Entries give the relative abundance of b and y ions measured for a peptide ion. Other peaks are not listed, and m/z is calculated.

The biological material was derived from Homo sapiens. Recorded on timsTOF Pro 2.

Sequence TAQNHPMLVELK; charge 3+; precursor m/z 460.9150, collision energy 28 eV
260.197 23 y2
389.239 63 y3
415.246 66 y7^2
483.776 55 y8^2
488.308 44 y4
540.797 65 y9^2
552.253 32 b5
601.392 30 y5
604.826 48 y10^2
640.345 56 y11^2
649.305 30 b6
732.432 50 y6
829.485 100 y7
893.430 9 b8
966.544 24 y8
992.498 18 b9
1080.587 39 y9
1121.541 3 b10

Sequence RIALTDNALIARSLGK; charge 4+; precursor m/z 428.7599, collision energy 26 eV
270.192 49 b2
316.198 76 y6^2
341.230 68 b3
372.740 62 y7^2
429.282 85 y8^2
454.314 63 b4
464.801 71 y9^2
521.822 14 y10^2
555.361 44 b5
560.352 36 y5
579.336 62 y11^2
631.389 42 y6
670.388 92 b6
744.473 100 y7
784.431 30 b7
855.468 47 b8
857.557 95 y8
928.594 40 y9

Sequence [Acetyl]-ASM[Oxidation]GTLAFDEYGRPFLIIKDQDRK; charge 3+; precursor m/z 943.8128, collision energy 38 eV
303.214 46 y2
506.192 67 b5
661.326 7 y5
793.462 35 y13^2
837.381 57 b8
902.505 7 y7
952.408 69 b9
964.467 43 b17^2
997.029 76 y16^2
1015.589 62 y8
1021.009 100 b18^2
1070.563 71 y17^2
1106.081 78 y18^2
1162.624 45 y19^2
1206.599 71 b21^2
1213.147 62 y20^2
1241.658 31 y21^2

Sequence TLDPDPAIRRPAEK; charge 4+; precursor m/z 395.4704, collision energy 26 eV
276.155 67 y2
330.166 52 b3
444.245 39 y4
470.788 41 y8^2
519.314 100 y9^2
576.828 47 y10^2
625.354 41 y11^2
682.868 32 y12^2